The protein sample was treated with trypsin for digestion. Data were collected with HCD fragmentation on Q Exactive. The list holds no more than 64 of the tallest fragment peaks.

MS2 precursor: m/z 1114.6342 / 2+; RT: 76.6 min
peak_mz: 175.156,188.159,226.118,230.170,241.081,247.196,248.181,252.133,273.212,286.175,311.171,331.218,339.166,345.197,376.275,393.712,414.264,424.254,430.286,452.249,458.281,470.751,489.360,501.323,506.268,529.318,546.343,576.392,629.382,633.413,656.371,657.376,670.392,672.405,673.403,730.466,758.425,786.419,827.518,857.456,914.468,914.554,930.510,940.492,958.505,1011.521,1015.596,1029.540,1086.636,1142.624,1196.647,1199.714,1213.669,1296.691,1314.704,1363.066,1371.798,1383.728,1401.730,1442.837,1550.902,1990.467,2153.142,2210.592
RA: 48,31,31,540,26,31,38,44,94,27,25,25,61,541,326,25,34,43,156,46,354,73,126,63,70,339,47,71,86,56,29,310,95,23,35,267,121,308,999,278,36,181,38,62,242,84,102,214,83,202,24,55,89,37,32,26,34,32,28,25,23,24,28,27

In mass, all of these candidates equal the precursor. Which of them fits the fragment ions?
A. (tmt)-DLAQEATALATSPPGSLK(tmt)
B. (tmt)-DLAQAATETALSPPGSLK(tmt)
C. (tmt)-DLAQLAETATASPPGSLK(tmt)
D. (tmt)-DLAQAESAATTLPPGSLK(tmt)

Candidate A: (tmt)-DLAQEATALATSPPGSLK(tmt).

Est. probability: 99%
Interpreted peaks: 376.275: y1 +K(tmt), 489.360: y2 +L, 576.392: y3 +S, 633.413: y4 +G, 730.466: y5 +P, 827.518: y6 +P, 914.554: y7 +S, 1015.596: y8 +T, 1086.636: y9 +A, 1199.714: y10 +L, 1371.798: y12 +TA, 1442.837: y13 +A, 345.197: b1 +(tmt)-D, 458.281: b2 +L, 529.318: b3 +A, 657.376: b4 +Q, 786.419: b5 +E, 857.456: b6 +A, 958.505: b7 +T, 1029.540: b8 +A, 1142.624: b9 +L, 1213.669: b10 +A, 1314.704: b11 +T, 1401.730: b12 +S, 940.492: b7-18, 1011.521: b8-18, 1296.691: b11-18, 1383.728: b12-18, 430.286: a2, 501.323: a3, 629.382: a4, 758.425: a5, 930.510: a7, 252.133: int. PPG, 286.175: int. TAL, 339.166: int. SPPG, 452.249: int. PPGSL, 230.170: cleaved tag